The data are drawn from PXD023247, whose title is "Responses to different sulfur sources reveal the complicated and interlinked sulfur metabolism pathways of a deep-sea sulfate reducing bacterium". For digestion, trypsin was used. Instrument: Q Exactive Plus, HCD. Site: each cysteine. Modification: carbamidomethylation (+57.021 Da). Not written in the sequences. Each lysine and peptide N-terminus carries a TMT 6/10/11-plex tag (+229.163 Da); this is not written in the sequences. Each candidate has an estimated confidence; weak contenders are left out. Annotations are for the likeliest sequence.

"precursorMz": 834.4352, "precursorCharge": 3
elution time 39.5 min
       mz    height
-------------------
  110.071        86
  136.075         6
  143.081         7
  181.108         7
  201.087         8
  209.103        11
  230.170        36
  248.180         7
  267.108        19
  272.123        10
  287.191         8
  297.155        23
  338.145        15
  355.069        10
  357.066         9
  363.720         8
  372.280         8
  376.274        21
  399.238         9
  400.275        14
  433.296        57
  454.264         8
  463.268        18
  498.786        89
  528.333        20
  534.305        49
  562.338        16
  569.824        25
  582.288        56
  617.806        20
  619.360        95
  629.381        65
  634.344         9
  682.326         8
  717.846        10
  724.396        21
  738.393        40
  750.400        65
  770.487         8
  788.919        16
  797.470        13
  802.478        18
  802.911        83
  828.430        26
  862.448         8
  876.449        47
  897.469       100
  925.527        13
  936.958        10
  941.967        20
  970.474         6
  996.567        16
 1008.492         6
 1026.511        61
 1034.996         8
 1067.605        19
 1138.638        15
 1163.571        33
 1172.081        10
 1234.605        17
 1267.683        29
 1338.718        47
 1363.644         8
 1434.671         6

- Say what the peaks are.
  y1+ +K (376.274) | y2+ +G (433.296) | y3+ +E (562.338) | y4+ +G (619.360) | y5+ +M (750.400) | y6+ +F (897.469) | y7+ +E (1026.511) | y8+ +H (1163.571) | y8++ (582.288) | y9+ +A (1234.605) | y9++ (617.806) | y10+ +E (1363.644) | y10++ (682.326) | y11++ +A (717.846) | y16++ (936.958) | b1+ +G (287.191) | b2+ +I (400.275) | b3+ +Q (528.333) | b4+ +T (629.381) | b6+ +PA (797.470) | b7+ +Q (925.527) | b8+ +A (996.567) | b9+ +A (1067.605) | b10+ +A (1138.638) | b11+ +E (1267.683) | b12+ +A (1338.718) | b13++ +H (738.393) | b14++ +E (802.911) | b15++ +F (876.449) | b16++ +M (941.967) | b17++ +G (970.474) | b18++ +E (1034.996) | y7-H2O+ (1008.492) | a2+ (372.280) | prec-H2O+++ (828.430) | internal AA (143.081) | internal AH-CO (181.108) | internal AE (201.087) | internal AH (209.103) | internal HE (267.108) | internal AAE (272.123) | internal PAQ (297.155) | internal EAH (338.145) | imm(H) (110.071) | intact tag (230.170)

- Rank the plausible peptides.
  * GIQTPAQAAAEAHEFMGEGK	99%

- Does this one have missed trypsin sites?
  No site was missed.

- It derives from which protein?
  tRNA (cytidine/uridine-2'-O-)-methyltransferase TrmJ (trmJ, A0A6P1ZGV2), residues 90 to 109.

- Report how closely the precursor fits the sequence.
  m/z (calc) = 834.4335; error = +2.1 ppm.

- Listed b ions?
  b1, b2, b3, b4, b6, b7, b8, b9, b10, b11, b12, b13, b14, b15, b16, b17 and b18.